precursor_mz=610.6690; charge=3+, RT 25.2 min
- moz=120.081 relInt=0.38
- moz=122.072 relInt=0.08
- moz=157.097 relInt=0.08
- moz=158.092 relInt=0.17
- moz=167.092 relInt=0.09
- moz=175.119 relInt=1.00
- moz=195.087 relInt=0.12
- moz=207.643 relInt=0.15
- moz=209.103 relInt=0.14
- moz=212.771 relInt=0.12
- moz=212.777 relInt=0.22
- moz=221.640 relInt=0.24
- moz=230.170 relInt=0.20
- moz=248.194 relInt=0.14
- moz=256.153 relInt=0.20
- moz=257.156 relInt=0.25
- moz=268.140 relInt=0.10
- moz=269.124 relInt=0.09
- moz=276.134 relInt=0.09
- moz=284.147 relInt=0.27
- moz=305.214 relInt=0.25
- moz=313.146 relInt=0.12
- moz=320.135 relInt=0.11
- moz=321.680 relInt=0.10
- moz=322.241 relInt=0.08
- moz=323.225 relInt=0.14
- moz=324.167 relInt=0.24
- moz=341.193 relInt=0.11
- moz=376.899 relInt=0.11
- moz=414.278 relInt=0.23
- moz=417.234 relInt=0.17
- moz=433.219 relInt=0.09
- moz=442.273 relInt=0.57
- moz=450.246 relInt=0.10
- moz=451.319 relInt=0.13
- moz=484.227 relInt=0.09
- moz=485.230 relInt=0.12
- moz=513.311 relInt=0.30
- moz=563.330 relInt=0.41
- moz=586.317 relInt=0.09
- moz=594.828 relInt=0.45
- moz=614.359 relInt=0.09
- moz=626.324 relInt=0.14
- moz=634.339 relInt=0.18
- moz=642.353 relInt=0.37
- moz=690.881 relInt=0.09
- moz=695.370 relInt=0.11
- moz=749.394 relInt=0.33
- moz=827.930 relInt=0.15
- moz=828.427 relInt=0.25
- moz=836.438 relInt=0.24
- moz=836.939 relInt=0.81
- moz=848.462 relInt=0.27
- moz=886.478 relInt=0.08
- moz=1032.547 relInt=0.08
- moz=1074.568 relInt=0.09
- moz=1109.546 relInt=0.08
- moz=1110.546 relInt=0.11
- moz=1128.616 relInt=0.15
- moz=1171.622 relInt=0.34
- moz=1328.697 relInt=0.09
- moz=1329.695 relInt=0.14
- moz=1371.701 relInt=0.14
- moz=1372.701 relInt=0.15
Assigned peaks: 175.119 (y1) | 442.273 (b1) | 594.828 (y10^2) | 563.330 (y4) | 120.081 (imm. F) | 642.353 (b3) | 1171.622 (y10-NH3) | 749.394 (y6) | 513.311 (b2) | 848.462 (y7) | 305.214 (tag ion) | 257.156 (b2^2) | 221.640 (b1^2) | 414.278 (a1) | 634.339 (b9^2) | 158.092 (y1-NH3) | 1372.701 (y12-NH3+i) | 626.324 (internal PSRVGE) | 1371.701 (y12-NH3) | 341.193 (internal PSR) | 450.246 (y3) | 321.680 (b3^2) | 614.359 (a3) | 276.134 (internal FQ) | 433.219 (y3-NH3) | 690.881 (b10^2) | 1074.568 (y9-NH3) | 586.317 (y10-NH3^2) | 157.097 (internal VG)
Ranking:
  (tmtpro)-HAEPSRVGELFQR | confident
Monoisotopic mass: 1828.9869 Da
Bonds covered: 8 of 12
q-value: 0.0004
Protein match: Alpha-internexin (Ina, P23565)
Taxon: Rattus norvegicus
Precursor neutral mass: 1828.985 Da
Residues the ladder does not order: P4-R6, G8-E9, F11-Q12

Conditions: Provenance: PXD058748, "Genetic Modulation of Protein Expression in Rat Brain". The sample derives from Rattus norvegicus. Sample details: material: whole brain. Digestion protease: trypsin. Fragment spectra were generated by HCD and measured on Orbitrap Fusion.